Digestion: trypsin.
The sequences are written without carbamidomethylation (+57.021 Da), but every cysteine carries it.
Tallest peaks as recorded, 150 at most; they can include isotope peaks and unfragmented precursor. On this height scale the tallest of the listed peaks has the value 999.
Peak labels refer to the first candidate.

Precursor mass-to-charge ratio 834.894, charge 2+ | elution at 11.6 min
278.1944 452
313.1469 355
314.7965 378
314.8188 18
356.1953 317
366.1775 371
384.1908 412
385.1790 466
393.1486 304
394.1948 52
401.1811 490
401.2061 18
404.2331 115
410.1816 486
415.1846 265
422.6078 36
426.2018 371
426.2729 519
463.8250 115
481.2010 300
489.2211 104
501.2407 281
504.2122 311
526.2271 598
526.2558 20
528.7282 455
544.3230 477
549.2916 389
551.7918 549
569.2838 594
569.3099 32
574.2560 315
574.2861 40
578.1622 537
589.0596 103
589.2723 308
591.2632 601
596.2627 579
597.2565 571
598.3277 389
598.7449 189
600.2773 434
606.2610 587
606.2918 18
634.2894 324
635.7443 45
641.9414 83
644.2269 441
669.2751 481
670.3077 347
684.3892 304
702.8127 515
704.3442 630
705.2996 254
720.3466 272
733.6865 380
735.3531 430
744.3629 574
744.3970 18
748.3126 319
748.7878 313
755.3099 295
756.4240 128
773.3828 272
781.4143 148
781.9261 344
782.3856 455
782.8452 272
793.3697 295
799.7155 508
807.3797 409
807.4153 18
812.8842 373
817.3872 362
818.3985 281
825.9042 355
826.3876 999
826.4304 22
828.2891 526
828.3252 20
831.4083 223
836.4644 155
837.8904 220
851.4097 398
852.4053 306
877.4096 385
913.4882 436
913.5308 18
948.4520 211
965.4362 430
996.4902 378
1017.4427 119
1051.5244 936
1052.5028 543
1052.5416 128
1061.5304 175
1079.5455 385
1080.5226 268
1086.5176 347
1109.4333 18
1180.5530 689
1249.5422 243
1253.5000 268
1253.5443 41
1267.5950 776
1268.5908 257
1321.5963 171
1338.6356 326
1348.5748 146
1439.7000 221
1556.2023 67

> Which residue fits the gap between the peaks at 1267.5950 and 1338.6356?
The gap comes to 71.0406. The residue that fits is alanine (A), residue mass 71.0371.

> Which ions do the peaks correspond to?
313.1469 is b4-H2O+ | 384.1908 is b5-H2O+ | 410.1816 is SNHA internal | 489.2211 is b6+ | 504.2122 is y4+ | 526.2558 is y9++ | 591.2632 is y5+ | 634.2894 is y11++ | 704.3442 is y6+ | 705.2996 is b8+ | 720.3466 is y13++ | 735.3531 is b15-H2O++ | 744.3629 is b15++ | 825.9042 is precursor-H2O++ | 826.3876 is precursor-NH3++ | 851.4097 is y7+ | 852.4053 is y7+ isotope | 1051.5244 is y9+ | 1180.5530 is y10+ | 1267.5950 is y11+ | 1268.5908 is y11+ isotope | 1321.5963 is y12-NH3+ | 1338.6356 is y12+ | 1439.7000 is y13+

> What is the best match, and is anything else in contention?
- TGATASESLFISNHAY (prob. 0.99)

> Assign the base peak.
At m/z 826.3876: precursor-NH3++, corresponding to the whole peptide after loss of ammonia.

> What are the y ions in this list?
y4, y5, y6, y7, y9, y10, y11, y12 and y13.